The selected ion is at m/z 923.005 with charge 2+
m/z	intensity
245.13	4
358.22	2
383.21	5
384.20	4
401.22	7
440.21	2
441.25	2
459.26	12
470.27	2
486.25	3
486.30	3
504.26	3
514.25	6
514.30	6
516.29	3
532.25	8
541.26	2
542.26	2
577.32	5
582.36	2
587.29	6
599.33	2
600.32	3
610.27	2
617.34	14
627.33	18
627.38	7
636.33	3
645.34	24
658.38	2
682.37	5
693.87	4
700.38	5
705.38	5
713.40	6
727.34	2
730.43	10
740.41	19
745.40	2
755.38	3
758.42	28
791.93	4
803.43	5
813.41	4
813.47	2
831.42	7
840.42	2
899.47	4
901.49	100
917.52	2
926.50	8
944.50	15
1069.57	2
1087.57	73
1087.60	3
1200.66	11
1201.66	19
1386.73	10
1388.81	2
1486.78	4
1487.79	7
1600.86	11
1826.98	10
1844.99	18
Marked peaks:
y5 577.32
y6 +Q 705.38
y8 +PV 901.49
y9 +W 1087.57
y10 +L 1200.66
y11 +W 1386.73
y11(2+) 693.87
y12 +T 1487.79
y13 +L 1600.86
b2 +IM 245.13
b4 +LT 459.26
b5 +W 645.34
b6 +L 758.42
b7 +W 944.50
y9-18 1069.57
y13-18(2+) 791.93
b4-18 441.25
b5-18 627.33
b6-18 740.41
b7-18 926.50
a5 617.34
a6 730.43
prec 1844.99
int(WPV) 383.21
int(LTW) 401.22
int(WLW) 486.25
int(LTWL) 514.30
int(MLTW) 532.25
int(PVQDT) 541.26
int(TWLW) 587.29
Sequences that fit:
  IMLTWLWPVQDTITK (99%)
PTMs: none
Chemical formula: C88H137N19O22S
Intensity explained: 77%
Backbone bonds with an ion: 8 of 14
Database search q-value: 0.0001
Observed mass: 1843.995 Da
Stretches of unproven order: I1-M2, P8-V9, D11-K15

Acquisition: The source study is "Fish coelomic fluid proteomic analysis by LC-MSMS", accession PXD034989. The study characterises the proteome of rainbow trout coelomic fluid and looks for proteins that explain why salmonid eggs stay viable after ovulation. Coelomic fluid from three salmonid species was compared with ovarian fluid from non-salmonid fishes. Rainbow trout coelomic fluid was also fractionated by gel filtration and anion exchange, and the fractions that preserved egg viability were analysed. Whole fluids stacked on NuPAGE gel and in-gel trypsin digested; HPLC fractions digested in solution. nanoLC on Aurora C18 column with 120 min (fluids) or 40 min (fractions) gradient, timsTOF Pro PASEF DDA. Proteins were cut into peptides with trypsin. Measured on timsTOF Pro.